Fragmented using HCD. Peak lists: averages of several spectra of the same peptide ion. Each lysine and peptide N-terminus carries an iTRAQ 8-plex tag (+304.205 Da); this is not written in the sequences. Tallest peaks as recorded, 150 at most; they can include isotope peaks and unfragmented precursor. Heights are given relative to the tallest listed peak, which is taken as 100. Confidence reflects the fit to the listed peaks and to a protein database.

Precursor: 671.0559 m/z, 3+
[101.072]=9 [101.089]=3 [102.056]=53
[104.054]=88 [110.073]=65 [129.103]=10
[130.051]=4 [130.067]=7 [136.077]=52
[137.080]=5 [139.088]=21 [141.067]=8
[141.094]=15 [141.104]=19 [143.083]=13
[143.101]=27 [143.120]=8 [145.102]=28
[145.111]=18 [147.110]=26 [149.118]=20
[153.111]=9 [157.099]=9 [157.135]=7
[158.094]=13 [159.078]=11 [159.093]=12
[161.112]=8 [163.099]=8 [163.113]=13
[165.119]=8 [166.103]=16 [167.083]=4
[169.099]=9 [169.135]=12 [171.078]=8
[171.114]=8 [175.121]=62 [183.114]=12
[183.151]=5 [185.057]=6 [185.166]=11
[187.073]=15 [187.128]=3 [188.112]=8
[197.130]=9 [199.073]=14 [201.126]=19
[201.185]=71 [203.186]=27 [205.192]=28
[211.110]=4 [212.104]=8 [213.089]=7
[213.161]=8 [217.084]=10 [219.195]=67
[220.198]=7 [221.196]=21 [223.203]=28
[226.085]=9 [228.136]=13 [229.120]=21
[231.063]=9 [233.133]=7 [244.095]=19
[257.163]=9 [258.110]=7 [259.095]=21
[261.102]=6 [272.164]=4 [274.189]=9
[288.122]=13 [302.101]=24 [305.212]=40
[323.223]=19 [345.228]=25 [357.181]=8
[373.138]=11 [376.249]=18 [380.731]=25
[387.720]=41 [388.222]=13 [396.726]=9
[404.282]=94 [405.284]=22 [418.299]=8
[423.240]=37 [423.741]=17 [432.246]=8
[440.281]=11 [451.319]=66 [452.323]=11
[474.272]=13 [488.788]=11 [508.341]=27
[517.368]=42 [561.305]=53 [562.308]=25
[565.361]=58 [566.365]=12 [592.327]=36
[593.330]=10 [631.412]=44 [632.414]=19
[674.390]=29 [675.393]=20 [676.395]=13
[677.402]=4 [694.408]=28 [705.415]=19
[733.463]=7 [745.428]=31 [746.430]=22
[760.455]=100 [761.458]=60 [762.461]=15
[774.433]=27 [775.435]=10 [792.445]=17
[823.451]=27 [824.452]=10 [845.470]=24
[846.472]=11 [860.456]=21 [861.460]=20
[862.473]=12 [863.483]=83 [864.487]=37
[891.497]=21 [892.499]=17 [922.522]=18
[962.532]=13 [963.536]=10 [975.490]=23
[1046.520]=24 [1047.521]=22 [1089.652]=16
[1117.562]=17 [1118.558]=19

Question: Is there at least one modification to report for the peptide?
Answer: No modification to report.

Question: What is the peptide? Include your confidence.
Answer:
1. ASEISALIVEEGGK 0.99

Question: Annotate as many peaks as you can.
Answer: imm E 102.056, intact tag 305.212, b1 376.249, y1 451.319, y1 M+1 452.323, y2 508.341, y3 565.361, y3 M+1 566.365, b3 592.327, b3 M+1 593.330, y4-H2O 676.395, y4-H2O M+1 677.402, y4 694.408, b4 705.415, b5-H2O 774.433, b5-H2O M+1 775.435, b5 792.445, y5 823.451, y5 M+1 824.452, b6-H2O 845.470, b6-H2O M+1 846.472, b6 863.483, b6 M+1 864.487, y6 922.522, b8 1089.652

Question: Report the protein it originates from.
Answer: Lactaldehyde dehydrogenase (aldA, P25553), residues 83 to 96.

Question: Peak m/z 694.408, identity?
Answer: It is y4 at m/z 694.408: the last 4 residues (EGGK), charge 1+.

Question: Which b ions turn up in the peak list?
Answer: b1, b3, b4, b5, b6 and b8.